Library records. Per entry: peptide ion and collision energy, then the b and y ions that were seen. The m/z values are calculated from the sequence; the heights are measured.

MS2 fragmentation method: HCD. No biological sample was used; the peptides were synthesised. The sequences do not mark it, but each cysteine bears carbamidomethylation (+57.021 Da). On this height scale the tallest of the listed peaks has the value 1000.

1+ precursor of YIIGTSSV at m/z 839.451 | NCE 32
#1 [118.0863, 30] [y1]
#2 [205.1183, 200] [y2]
#3 [277.1547, 1000] [b2]
#4 [292.1503, 190] [y3]
#5 [390.2387, 90] [b3]
#6 [393.1980, 50] [y4]
#7 [447.2602, 100] [b4]
#8 [450.2195, 110] [y5]
#9 [548.3079, 60] [b5]
#10 [563.3035, 270] [y6]
#11 [635.3399, 20] [b6]

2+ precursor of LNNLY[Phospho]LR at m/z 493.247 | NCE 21
#1 [175.1190, 50] [y1]
#2 [228.1343, 580] [b2]
#3 [288.2030, 110] [y2]
#4 [342.1772, 230] [b3]
#5 [379.6835, 100] [y5++]
#6 [436.7049, 220] [y6++]
#7 [455.2613, 110] [b4]
#8 [531.2327, 580] [y3]
#9 [644.3167, 310] [y4]
#10 [698.2909, 30] [b5]
#11 [758.3597, 1000] [y5]
#12 [872.4026, 280] [y6]

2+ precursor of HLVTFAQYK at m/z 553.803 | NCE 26
#1 [147.1128, 83] [y1]
#2 [251.1503, 917] [b2]
#3 [310.1761, 167] [y2]
#4 [335.1896, 28] [b6++]
#5 [350.2187, 139] [b3]
#6 [438.2347, 28] [y3]
#7 [509.2718, 56] [y4]
#8 [598.3348, 56] [b5]
#9 [656.3402, 56] [y5]
#10 [669.3719, 83] [b6]
#11 [757.3879, 278] [y6]
#12 [797.4304, 139] [b7]
#13 [856.4564, 1000] [y7]
#14 [960.4938, 56] [b8]
#15 [969.5404, 306] [y8]

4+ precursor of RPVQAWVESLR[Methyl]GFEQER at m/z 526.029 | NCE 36
#1 [175.1190, 210] [y1]
#2 [254.1611, 110] [b2]
#3 [276.6663, 20] [b5++]
#4 [304.1616, 10] [y2]
#5 [353.2296, 170] [b3]
#6 [369.7059, 40] [b6++]
#7 [432.2201, 60] [y3]
#8 [468.2383, 10] [y7++]
#9 [481.2881, 250] [b4]
#10 [524.7803, 30] [y8++]
#11 [552.3253, 550] [b5]
#12 [561.2627, 30] [y4]
#13 [568.2964, 310] [y9++]
#14 [632.8177, 1000] [y10++]
#15 [682.3519, 910] [y11++]
#16 [738.4045, 240] [b6]
#17 [765.3526, 150] [y6]
#18 [775.3915, 200] [y12++]
#19 [810.9101, 140] [y13++]
#20 [837.4730, 20] [b7]

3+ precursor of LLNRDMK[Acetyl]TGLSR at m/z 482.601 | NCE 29
#1 [175.1190, 40] [y1]
#2 [227.1754, 50] [b2]
#3 [262.1510, 40] [y2]
#4 [267.1557, 20] [y5++]
#5 [341.2183, 20] [b3]
#6 [352.2085, 20] [y6++]
#7 [375.2350, 40] [y3]
#8 [432.2565, 210] [y4]
#9 [533.3042, 350] [y5]
#10 [553.2928, 40] [y9++]
#11 [610.3142, 1000] [y10++]
#12 [612.3464, 50] [b5]
#13 [666.8563, 550] [y11++]
#14 [703.4097, 60] [y6]
#15 [743.3868, 60] [b6]
#16 [834.4502, 10] [y7]
#17 [913.4924, 30] [b7]
#18 [949.4772, 20] [y8]

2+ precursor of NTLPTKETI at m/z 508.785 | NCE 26
#1 [132.1019, 50] [y1]
#2 [216.0979, 320] [b2]
#3 [233.1496, 30] [y2]
#4 [329.1819, 130] [b3]
#5 [344.6974, 80] [y6++]
#6 [401.2395, 50] [y7++]
#7 [443.2375, 10] [b8++]
#8 [490.2871, 20] [y4]
#9 [591.3348, 20] [y5]
#10 [688.3876, 1000] [y6]
#11 [784.4199, 40] [b7]
#12 [801.4716, 240] [y7]
#13 [885.4677, 60] [b8]

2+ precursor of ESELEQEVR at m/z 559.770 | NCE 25
#1 [175.1190, 230] [y1]
#2 [217.0819, 120] [b2]
#3 [274.1874, 200] [y2]
#4 [330.6692, 20] [y5++]
#5 [346.1245, 150] [b3]
#6 [387.2112, 120] [y6++]
#7 [403.2299, 300] [y3]
#8 [451.7325, 40] [y7++]
#9 [459.2086, 40] [b4]
#10 [495.2485, 30] [y8++]
#11 [531.2885, 790] [y4]
#12 [588.2512, 30] [b5]
#13 [660.3311, 1000] [y5]
#14 [773.4152, 410] [y6]
#15 [902.4578, 190] [y7]
#16 [989.4898, 40] [y8]

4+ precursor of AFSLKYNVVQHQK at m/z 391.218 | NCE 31
#1 [147.1128, 450] [y1]
#2 [206.6188, 30] [y3++]
#3 [219.1128, 370] [b2]
#4 [270.6481, 30] [y4++]
#5 [275.1714, 380] [y2]
#6 [306.1448, 50] [b3]
#7 [320.1823, 110] [y5++]
#8 [369.7165, 70] [y6++]
#9 [381.8805, 30] [y9+++]
#10 [412.2303, 840] [y3]
#11 [419.5752, 40] [y10+++]
#12 [426.7379, 50] [y7++]
#13 [448.5858, 170] [y11+++]
#14 [508.2696, 280] [y8++]
#15 [540.2889, 760] [y4]
#16 [572.3171, 690] [y9++]
#17 [628.8591, 130] [y10++]
#18 [639.3573, 1000] [y5]
#19 [672.3751, 170] [y11++]
#20 [738.4257, 200] [y6]
#21 [824.4301, 30] [b7]
#22 [852.4686, 320] [y7]
#23 [1015.5320, 320] [y8]

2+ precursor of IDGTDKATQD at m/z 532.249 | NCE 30
#1 [134.0448, 120] [y1]
#2 [229.1183, 800] [b2]
#3 [262.1034, 130] [y2]
#4 [677.3101, 200] [y6]
#5 [701.3464, 160] [b7]
#6 [802.3941, 210] [b8]
#7 [835.3792, 1000] [y8]
#8 [950.4061, 930] [y9]